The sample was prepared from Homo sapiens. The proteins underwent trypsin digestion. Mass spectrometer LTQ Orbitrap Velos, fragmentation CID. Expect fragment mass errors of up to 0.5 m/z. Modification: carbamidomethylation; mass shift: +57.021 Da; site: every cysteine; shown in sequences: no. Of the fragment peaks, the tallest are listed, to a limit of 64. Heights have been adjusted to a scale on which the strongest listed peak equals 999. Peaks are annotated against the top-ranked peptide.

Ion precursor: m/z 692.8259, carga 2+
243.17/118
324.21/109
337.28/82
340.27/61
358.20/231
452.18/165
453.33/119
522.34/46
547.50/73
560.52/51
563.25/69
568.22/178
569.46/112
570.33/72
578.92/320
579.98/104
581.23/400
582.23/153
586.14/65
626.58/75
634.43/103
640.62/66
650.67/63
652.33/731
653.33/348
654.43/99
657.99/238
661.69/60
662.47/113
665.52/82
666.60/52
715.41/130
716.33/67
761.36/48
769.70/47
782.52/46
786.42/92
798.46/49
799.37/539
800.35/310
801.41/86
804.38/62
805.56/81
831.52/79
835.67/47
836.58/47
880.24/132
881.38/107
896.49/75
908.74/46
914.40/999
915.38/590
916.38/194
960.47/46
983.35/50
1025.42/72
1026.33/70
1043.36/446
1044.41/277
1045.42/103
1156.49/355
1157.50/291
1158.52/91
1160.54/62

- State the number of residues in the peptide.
  Residue count: 12.

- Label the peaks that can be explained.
  - y3, 337.28
- y4, 452.18
- y5, 581.23
- y6, 652.33
- y7, 799.37
- y8, 914.40
- y9, 1043.36
- y9(2+), 522.34
- y10, 1156.49
- y10(2+), 578.92
- b5, 586.14
- b7, 804.38
- y5-18, 563.25
- y8-18, 896.49
- y9-18, 1025.42
- b3-18, 324.21
- b5-18, 568.22
- b7-18, 786.42
- y5 13C, 582.23
- y6 13C, 653.33
- y7 13C, 800.35
- y8 13C, 915.38
- y9 13C, 1044.41
- y10 13C, 1157.50

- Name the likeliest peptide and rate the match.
  EVLEDFAEDGEK[Label:2H(4)] [99%]

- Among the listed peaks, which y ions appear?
  y3, y4, y5, y6, y7, y8, y9 and y10.

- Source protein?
  Dynamin-like GTPase OPA1, mitochondrial (OPA1, O60313), residues 912 to 923.